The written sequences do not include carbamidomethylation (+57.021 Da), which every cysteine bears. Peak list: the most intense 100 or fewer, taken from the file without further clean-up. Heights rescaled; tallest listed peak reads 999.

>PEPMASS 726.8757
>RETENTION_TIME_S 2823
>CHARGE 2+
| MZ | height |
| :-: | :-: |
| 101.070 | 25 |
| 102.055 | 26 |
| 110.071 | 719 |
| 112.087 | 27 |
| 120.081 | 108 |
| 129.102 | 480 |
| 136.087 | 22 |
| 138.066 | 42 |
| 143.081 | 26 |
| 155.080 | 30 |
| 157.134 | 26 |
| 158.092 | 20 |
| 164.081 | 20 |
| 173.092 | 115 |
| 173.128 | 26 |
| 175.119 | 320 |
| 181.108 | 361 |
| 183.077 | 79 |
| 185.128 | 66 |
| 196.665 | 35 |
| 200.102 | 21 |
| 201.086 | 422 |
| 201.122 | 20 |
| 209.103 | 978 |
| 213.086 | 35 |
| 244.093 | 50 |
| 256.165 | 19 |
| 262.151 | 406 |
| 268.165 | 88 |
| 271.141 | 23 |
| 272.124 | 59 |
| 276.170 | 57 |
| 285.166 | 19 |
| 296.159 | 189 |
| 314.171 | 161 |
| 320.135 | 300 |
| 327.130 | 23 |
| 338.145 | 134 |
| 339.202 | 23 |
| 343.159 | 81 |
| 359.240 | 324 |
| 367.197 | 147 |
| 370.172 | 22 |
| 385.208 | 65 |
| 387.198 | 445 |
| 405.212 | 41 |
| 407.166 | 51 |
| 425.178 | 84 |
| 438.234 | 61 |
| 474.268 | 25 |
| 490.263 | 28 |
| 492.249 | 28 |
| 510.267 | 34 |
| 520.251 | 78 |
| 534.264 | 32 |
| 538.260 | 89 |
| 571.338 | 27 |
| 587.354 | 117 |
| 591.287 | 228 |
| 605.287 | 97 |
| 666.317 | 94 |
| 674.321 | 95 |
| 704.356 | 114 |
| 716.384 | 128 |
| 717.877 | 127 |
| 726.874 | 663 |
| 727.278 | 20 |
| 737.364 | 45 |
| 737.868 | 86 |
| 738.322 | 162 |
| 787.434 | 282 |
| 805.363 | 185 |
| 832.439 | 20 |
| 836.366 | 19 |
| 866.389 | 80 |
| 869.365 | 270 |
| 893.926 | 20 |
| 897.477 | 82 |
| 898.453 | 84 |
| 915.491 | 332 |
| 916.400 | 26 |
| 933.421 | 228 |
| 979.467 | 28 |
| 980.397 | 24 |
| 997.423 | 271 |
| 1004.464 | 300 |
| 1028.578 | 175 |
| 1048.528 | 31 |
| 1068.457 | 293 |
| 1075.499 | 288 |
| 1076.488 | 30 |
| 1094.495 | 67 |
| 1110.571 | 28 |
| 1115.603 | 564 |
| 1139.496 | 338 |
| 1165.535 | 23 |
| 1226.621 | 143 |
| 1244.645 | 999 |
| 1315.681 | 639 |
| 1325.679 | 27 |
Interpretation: HAESLQAELDALR (almost certain, 99%)
Precursor error: -0.0 ppm; Share of listed intensity explained: 56%; Cleavages seen: 12 of 12; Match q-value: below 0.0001; Protein's organism: Sordaria macrospora; Order taken from the database: none
Ions assigned:
ion	m/z
y1 +R	175.119
y3 +AL	359.240
y4 +D	474.268
y5 +L	587.354
y6 +E	716.384
y7 +A	787.434
y8 +Q	915.491
y9 +L	1028.578
y10 +S	1115.603
y11 +E	1244.645
y12 +A	1315.681
b2 +HA	209.103
b3 +E	338.145
b4 +S	425.178
b5 +L	538.260
b6 +Q	666.317
b7 +A	737.364
b8 +E	866.389
b9 +L	979.467
b10 +D	1094.495
b11 +A	1165.535
y1-NH3	158.092
y7-H2O++	385.208
y8-H2O	897.477
y8-NH3	898.453
y11-H2O	1226.621
b3-H2O	320.135
b4-H2O	407.166
b5-H2O	520.251
b10-H2O	1076.488
a2	181.108
a5	510.267
precursor-H2O++	717.877
precursor++	726.874
internal-AL-CO	157.134
internal-SL-CO	173.128
internal-AL	185.128
internal-QA	200.102
internal-SL	201.122
immonium Q	101.070
immonium E	102.055
immonium H	110.071
immonium R-NH3	112.087
Looks chimeric with: EAIAAQMM[+15.9949]GFPDR, 2+, precursor 726.83. Ions: b2 201.086, b3 314.171, y3 387.198, y4 534.264, y5 591.287, y6 738.322, y7 869.365, y8 997.423, y9 1068.457, y10 1139.496

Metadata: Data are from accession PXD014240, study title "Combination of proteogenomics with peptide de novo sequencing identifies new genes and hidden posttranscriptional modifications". The specimen is from Sordaria macrospora. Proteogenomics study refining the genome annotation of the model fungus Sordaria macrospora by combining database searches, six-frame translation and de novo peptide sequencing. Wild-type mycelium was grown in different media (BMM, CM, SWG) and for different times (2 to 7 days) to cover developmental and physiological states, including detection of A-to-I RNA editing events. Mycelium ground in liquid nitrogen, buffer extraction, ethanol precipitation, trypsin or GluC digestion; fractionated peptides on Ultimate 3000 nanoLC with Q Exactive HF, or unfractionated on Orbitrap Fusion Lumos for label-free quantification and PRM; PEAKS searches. Cleaved with trypsin.